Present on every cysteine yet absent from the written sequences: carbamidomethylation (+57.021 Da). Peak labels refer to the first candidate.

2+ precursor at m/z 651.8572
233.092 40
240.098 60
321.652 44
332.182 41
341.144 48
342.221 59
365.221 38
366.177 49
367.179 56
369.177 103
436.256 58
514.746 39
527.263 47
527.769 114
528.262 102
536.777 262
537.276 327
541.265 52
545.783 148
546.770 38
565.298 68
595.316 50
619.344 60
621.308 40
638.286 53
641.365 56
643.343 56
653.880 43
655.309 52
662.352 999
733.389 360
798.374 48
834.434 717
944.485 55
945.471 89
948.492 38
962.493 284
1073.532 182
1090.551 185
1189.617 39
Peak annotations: none made
Ranked matches: no reliable match
Neutral mass: 1301.700 Da

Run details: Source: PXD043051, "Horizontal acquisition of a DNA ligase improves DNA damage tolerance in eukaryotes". The sample comes from Adineta vaga. Recorded for this sample: material: whole animal soluble protein extract. The peptides result from digestion with trypsin. Acquisition was done on timsTOF Pro.